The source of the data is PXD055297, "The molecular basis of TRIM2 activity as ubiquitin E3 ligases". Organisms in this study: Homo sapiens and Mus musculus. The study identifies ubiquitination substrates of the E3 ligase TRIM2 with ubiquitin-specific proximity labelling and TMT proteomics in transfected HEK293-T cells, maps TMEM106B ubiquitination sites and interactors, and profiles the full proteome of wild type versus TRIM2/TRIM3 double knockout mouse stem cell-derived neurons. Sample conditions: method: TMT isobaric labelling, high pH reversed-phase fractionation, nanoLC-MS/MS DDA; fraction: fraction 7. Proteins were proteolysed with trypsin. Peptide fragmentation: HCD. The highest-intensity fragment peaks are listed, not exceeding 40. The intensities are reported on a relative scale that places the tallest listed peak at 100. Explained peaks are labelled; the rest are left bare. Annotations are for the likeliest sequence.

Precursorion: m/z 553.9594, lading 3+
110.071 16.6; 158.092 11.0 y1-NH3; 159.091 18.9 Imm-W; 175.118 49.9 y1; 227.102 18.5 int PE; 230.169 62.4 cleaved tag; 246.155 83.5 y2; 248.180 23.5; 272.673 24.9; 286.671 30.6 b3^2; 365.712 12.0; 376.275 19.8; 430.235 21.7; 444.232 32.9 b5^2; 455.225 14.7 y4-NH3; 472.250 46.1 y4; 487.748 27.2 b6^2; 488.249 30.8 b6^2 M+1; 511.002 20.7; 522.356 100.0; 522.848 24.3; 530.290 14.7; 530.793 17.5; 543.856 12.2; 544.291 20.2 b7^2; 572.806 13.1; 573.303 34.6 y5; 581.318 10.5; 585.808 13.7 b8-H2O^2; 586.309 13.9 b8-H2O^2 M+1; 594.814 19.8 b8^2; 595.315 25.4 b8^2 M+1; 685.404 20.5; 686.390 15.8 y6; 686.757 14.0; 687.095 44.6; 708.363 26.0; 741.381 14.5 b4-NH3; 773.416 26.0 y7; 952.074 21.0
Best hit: (+229.16)-RGEWESLTPEAR
ID confidence: 99%
Other possibilities: none
Modifications: a TMT 6/10/11-plex tag on the N-terminus
Chemical formula: C69[13C]4H115N20[15N]O23
Explained intensity: 57%
Bond coverage: 7 of 11
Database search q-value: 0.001
Protein: Ubiquitin conjugation factor E4 A (Ube4a, E9Q735)
Location: 780-791
Species: Mus musculus
Precursor neutral mass: 1658.856 Da
Specificity: one end was not made by the enzyme
Order not shown by the fragments: R1-E3, W4-E5, P9-E10